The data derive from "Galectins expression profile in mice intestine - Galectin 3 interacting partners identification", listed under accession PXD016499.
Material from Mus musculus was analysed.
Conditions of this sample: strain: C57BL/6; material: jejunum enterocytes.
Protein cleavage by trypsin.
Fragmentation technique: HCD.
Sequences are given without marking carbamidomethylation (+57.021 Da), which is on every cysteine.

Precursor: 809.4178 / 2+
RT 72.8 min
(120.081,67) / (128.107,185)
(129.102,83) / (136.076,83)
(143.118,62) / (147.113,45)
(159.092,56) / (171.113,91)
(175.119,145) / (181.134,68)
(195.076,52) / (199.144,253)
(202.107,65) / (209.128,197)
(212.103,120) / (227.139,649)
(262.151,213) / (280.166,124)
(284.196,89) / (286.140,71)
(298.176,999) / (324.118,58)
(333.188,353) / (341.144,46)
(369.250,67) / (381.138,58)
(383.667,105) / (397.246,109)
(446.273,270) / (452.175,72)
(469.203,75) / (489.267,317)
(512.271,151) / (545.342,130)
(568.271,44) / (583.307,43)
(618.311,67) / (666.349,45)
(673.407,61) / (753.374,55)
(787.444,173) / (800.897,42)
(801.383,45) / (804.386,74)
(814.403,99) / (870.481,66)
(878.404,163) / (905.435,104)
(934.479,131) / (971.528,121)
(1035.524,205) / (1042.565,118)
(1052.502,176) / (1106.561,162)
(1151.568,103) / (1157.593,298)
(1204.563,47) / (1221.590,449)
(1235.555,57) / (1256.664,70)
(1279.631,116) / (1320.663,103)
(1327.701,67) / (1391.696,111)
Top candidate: [Acetyl]-LAAVDATM[Oxidation]NQVLASR (85%); alternatively anything else (15%)
Mods: acetylation on the N-terminus and oxidation on M8; Monoisotopic mass: 1616.8192 Da; Matched intensity: 72%; Backbone bonds with an ion: 12 of 14; Protein match: Protein disulfide-isomerase A6 (Pdia6, Q3TML0); Organism: Mus musculus; Order not shown by the fragments: L1-A2, N9-Q10
Annotated peaks:
(120.081,67) <?> / (128.107,185) <a_1>
(129.102,83) <?> / (136.076,83) <?>
(143.118,62) <internal AV-CO> / (147.113,45) <?>
(159.092,56) <?> / (171.113,91) <internal AV>
(175.119,145) <y_1> / (181.134,68) <?>
(195.076,52) <?> / (199.144,253) <a_2>
(202.107,65) <?> / (209.128,197) <b_2-H2O>
(212.103,120) <?> / (227.139,649) <b_2>
(262.151,213) <y_2> / (280.166,124) <b_3-H2O>
(284.196,89) <internal VLA> / (286.140,71) <internal AVD>
(298.176,999) <b_3> / (324.118,58) <?>
(333.188,353) <y_3> / (341.144,46) <?>
(369.250,67) <a_4> / (381.138,58) <?>
(383.667,105) <?> / (397.246,109) <b_4>
(446.273,270) <y_4> / (452.175,72) <?>
(469.203,75) <?> / (489.267,317) <?>
(512.271,151) <b_5> / (545.342,130) <y_5>
(568.271,44) <?> / (583.307,43) <b_6>
(618.311,67) <?> / (666.349,45) <b_7-H2O>
(673.407,61) <?> / (753.374,55) <?>
(787.444,173) <y_7> / (800.897,42) <prec-NH3 2+>
(801.383,45) <?> / (804.386,74) <?>
(814.403,99) <?> / (870.481,66) <y_8-CH4SO>
(878.404,163) <?> / (905.435,104) <?>
(934.479,131) <y_8> / (971.528,121) <y_9-CH4SO>
(1035.524,205) <y_9> / (1042.565,118) <y_10-CH4SO>
(1052.502,176) <?> / (1106.561,162) <y_10>
(1151.568,103) <?> / (1157.593,298) <y_11-CH4SO>
(1204.563,47) <y_11-NH3> / (1221.590,449) <y_11>
(1235.555,57) <?> / (1256.664,70) <y_12-CH4SO>
(1279.631,116) <?> / (1320.663,103) <y_12>
(1327.701,67) <y_13-CH4SO> / (1391.696,111) <y_13>